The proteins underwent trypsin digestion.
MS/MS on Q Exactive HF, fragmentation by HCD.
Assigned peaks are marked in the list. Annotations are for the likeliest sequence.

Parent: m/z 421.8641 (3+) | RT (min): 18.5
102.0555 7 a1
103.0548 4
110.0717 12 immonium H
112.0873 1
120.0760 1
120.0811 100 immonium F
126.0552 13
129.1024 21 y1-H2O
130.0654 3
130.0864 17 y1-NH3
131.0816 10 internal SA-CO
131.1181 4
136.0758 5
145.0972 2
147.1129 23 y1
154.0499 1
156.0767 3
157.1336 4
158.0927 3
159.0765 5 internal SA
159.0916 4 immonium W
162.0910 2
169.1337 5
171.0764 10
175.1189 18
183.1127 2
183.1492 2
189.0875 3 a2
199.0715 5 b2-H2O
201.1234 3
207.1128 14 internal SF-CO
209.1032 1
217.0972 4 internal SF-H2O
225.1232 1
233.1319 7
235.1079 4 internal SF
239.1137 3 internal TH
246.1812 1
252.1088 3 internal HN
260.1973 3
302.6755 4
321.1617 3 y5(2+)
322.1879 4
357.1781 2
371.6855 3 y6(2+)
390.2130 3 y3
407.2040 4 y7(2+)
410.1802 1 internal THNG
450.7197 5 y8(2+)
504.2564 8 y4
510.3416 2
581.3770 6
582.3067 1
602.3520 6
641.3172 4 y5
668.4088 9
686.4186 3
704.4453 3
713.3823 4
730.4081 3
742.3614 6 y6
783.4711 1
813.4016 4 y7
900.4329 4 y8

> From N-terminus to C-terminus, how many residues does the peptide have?
Length: 11 residues.

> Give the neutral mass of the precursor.
By the relation M = (m/z − 1.00728) × 3, M is 1262.570 Da.

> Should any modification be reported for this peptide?
No modifications to list.

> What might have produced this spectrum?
{"ESFSATHNGWK": "very strong, 99%"}

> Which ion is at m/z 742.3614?
m/z 742.3614 is y6: the last 6 residues (THNGWK), charge 1+.

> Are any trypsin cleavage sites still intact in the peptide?
There are none.

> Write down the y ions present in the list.
y1, y3, y4, y5, y6, y7 and y8.

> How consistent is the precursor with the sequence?
Using the theoretical m/z of 421.8633, one obtains an error of +2.0 ppm.